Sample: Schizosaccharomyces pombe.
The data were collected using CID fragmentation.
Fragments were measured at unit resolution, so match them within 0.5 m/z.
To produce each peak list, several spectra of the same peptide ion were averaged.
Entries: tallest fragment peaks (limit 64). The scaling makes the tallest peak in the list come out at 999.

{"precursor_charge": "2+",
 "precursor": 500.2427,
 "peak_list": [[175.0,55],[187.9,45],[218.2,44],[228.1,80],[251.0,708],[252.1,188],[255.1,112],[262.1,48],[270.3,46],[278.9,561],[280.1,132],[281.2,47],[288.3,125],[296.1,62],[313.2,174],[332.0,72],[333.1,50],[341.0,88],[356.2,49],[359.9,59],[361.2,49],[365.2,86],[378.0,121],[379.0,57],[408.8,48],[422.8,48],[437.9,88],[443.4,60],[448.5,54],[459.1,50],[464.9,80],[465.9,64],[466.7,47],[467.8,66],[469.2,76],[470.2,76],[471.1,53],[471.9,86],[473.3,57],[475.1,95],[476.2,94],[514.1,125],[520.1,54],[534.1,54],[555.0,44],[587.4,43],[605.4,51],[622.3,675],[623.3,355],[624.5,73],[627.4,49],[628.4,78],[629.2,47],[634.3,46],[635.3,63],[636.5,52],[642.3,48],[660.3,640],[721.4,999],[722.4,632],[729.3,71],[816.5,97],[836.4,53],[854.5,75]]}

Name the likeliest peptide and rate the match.
#1 DYVEQFAK, probability 0.85

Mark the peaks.
y(6)	721.4
a(2)	251.0
y(5)	622.3
b(2)	278.9
y(5) isotope	623.3
b(3)	378.0
y(3)	365.2
b(5)	635.3
b(7)-NH3	836.4
y(2)	218.2

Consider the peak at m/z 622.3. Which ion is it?
m/z 622.3 is assigned as y(5), that is, the last 5 residues (EQFAK), charge 1+.

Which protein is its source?
Ubiquitin-conjugating enzyme E2 14 (ubc14, Q9UTN8), residues 147 to 154.

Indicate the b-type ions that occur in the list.
b2, b3 and b5.